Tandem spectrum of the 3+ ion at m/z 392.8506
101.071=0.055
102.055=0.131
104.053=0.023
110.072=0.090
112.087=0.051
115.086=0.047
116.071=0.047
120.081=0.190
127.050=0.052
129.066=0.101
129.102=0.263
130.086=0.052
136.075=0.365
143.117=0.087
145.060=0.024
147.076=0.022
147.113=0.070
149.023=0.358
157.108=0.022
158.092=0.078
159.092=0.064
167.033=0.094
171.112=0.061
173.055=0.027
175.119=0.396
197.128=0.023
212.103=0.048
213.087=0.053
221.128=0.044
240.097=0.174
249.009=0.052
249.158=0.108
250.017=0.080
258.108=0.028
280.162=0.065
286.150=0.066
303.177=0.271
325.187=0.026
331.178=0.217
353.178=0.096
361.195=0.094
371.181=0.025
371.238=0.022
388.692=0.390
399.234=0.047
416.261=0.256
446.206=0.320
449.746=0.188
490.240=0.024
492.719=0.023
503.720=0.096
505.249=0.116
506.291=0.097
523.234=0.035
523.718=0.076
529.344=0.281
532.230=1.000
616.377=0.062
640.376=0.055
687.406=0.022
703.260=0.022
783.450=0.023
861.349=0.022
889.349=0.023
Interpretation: IGDDDRGSWR
Estimated confidence: 99%
Modifications: none
Error: -1.7 ppm
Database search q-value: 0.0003
Protein match: Eukaryotic translation initiation factor 3 subunit A (Eif3a, P23116)
Location: 1001-1010
Observed mass: 1175.530 Da
Annotated peaks:
101.071=0.055 "none"
102.055=0.131 "none"
104.053=0.023 "none"
110.072=0.090 "none"
112.087=0.051 "imm. R-NH3"
115.086=0.047 "none"
116.071=0.047 "none"
120.081=0.190 "none"
127.050=0.052 "GS-H2O internal"
129.066=0.101 "none"
129.102=0.263 "none"
130.086=0.052 "none"
136.075=0.365 "none"
143.117=0.087 "a2"
145.060=0.024 "GS internal"
147.076=0.022 "none"
147.113=0.070 "none"
149.023=0.358 "none"
157.108=0.022 "y1-H2O"
158.092=0.078 "y1-NH3"
159.092=0.064 "imm. W"
167.033=0.094 "none"
171.112=0.061 "b2"
173.055=0.027 "GD internal"
175.119=0.396 "y1"
197.128=0.023 "none"
212.103=0.048 "none"
213.087=0.053 "none"
221.128=0.044 "none"
240.097=0.174 "none"
249.009=0.052 "none"
249.158=0.108 "none"
250.017=0.080 "none"
258.108=0.028 "none"
280.162=0.065 "none"
286.150=0.066 "none"
303.177=0.271 "none"
325.187=0.026 "none"
331.178=0.217 "y5++"
353.178=0.096 "none"
361.195=0.094 "y2"
371.181=0.025 "none"
371.238=0.022 "none"
388.692=0.390 "y6++"
399.234=0.047 "none"
416.261=0.256 "none"
446.206=0.320 "y7++"
449.746=0.188 "none"
490.240=0.024 "none"
492.719=0.023 "none"
503.720=0.096 "y8++"
505.249=0.116 "y4"
506.291=0.097 "none"
523.234=0.035 "none"
523.718=0.076 "y9-NH3++"
529.344=0.281 "none"
532.230=1.000 "y9++"
616.377=0.062 "none"
640.376=0.055 "none"
687.406=0.022 "none"
703.260=0.022 "none"
783.450=0.023 "none"
861.349=0.022 "none"
889.349=0.023 "none"

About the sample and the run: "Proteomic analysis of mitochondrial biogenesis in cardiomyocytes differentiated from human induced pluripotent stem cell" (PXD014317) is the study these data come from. Organisms in this study: Homo sapiens and Mus musculus. The sample: material: heart; time: neonatal (postnatal day 1); extract: mitochondria-enriched protein extract. The sample was digested using trypsin. Run on Q Exactive.